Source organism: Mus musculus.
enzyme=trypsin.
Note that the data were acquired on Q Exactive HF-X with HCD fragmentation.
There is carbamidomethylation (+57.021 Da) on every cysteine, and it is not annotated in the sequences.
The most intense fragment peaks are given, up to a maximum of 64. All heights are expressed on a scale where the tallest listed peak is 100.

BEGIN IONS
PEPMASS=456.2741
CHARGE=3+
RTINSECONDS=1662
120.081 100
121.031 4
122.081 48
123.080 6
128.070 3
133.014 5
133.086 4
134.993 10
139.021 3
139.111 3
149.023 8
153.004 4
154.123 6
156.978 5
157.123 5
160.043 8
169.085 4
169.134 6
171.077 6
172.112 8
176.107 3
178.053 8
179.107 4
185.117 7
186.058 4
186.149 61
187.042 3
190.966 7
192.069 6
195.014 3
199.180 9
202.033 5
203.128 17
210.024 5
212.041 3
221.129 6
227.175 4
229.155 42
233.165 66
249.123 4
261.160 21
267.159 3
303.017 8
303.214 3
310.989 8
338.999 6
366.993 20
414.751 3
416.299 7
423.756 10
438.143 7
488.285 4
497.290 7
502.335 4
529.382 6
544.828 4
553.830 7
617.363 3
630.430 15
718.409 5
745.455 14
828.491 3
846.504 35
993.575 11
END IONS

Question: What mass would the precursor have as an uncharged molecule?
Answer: Evaluating 3 × (m/z − 1.00728) gives 1365.800 Da.

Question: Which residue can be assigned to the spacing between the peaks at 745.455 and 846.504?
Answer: The gap comes to 101.049. The residue that fits is threonine (T), residue mass 101.048.

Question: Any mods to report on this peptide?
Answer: No modifications to list.

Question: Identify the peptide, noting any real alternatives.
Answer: FLLFTDTLLRK
Estimated confidence: 99%

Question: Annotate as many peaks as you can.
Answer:
mz,ion
120.081,immonium F
199.180,int. LL-CO
221.129,int. FT-CO
227.175,int. LL
233.165,a2
249.123,int. FT
261.160,b2
303.214,y2
414.751,y7-H2O(2+)
416.299,y3
423.756,y7(2+)
488.285,y8-H2O(2+)
497.290,y8(2+)
529.382,y4
544.828,y9-H2O(2+)
553.830,y9(2+)
630.430,y5
745.455,y6
828.491,y7-H2O
846.504,y7
993.575,y8

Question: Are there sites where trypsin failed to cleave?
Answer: The missed-cleavage count is 1, with no cut after R10.

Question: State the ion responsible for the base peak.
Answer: The ion at m/z 120.081 is immonium F, corresponding to the immonium ion of phenylalanine.

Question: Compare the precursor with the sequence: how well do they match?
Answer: The calculated value is m/z 456.2746, and the resulting error is -1.1 ppm.

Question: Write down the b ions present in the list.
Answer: b2.